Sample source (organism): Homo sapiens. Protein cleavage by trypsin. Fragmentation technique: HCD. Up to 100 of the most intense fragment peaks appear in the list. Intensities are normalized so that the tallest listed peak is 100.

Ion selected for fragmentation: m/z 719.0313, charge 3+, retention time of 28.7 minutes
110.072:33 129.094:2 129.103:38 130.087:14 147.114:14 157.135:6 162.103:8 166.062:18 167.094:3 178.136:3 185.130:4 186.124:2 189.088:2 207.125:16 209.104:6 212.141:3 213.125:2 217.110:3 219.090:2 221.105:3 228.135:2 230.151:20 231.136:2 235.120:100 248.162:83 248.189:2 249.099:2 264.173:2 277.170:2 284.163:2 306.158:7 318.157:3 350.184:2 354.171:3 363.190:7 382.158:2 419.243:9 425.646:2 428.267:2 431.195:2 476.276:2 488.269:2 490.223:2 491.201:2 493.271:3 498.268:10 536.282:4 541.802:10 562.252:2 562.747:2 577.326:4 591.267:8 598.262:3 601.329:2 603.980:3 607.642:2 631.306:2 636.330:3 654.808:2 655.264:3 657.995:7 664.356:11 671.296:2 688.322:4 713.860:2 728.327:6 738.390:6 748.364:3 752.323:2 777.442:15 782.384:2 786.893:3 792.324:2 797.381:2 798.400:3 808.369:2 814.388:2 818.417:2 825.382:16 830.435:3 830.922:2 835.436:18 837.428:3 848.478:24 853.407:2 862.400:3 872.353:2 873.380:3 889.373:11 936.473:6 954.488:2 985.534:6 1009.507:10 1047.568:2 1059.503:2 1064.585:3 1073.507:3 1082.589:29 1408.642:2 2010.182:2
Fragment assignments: [(147.11, "y_1+"), (248.16, "y_2+"), (363.19, "y_3+"), (476.28, "y_4+"), (577.33, "y_5+"), (664.36, "y_6+"), (777.44, "y_7+"), (848.48, "y_8+"), (985.53, "y_9+"), (493.27, "y_9++"), (1082.59, "y_10+"), (541.80, "y_10++"), (185.13, "b_2+"), (419.24, "b_4+"), (1073.51, "b_10+"), (129.10, "y_1-H2O+"), (130.09, "y_1-NH3+"), (230.15, "y_2-H2O+"), (231.14, "y_2-NH3+"), (1064.59, "y_10-H2O+"), (601.33, "y_11-H2O++"), (786.89, "y_15-NH3++"), (264.17, "b_3-H2O+"), (862.40, "b_8-NH3+"), (1009.51, "b_10-CH4SO+"), (157.14, "a_2+"), (189.09, "ST internal"), (207.13, "PH-CO internal"), (209.10, "HA internal"), (235.12, "PH internal"), (306.16, "APH internal"), (382.16, "PHM[Oxidation] internal"), (110.07, "imm. H")]
Interpretation: LAPHM[Oxidation]QNAGHPHALSTLDTK
Certainty: high
Modified residues: oxidation on M5
Molecular formula: C92H147N29O29S
Explained intensity: 67%
Bond coverage: 12 of 19
Protein match: LIM domain kinase 2 (LIMK2, P53671)
Protein's organism: Homo sapiens